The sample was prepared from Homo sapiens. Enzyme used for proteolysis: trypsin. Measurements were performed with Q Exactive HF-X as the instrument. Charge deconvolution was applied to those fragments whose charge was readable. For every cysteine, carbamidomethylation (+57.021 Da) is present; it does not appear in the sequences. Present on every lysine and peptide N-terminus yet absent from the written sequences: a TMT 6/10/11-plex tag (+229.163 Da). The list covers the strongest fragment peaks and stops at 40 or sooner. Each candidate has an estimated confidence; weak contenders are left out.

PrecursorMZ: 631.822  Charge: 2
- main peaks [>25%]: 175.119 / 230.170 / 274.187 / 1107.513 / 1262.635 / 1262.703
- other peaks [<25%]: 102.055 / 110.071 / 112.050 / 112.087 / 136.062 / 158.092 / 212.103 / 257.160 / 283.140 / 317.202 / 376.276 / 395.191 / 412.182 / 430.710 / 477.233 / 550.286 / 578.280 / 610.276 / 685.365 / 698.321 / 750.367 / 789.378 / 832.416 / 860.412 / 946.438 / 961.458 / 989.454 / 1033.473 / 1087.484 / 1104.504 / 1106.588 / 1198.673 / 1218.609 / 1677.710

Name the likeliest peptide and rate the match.
SCTPNAEVR (99%)

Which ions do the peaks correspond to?
175.119,y1 +R
274.187,y2 +V
685.365,y6
946.438,y8 +CT
317.202,b1 +S
477.233,b2 +C
578.280,b3 +T
789.378,b5 +PN
860.412,b6 +A
989.454,b7 +E
158.092,y1-17
257.160,y2-17
550.286,a3
832.416,a6
961.458,a7
1262.635,precursor
283.140,int PNA
412.182,int PNAE
102.055,imm. E
112.087,imm. R-17
230.170,whole tag

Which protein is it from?
Inactive histone-lysine N-methyltransferase 2E (KMT2E, Q8IZD2), residues 410 to 418 (not unique: other genes encoding it, 1).

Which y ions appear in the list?
y1, y2, y6 and y8.

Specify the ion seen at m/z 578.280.
m/z: 578.280 | Ion: b3 | Description: the first 3 residues (SCT), charge 1+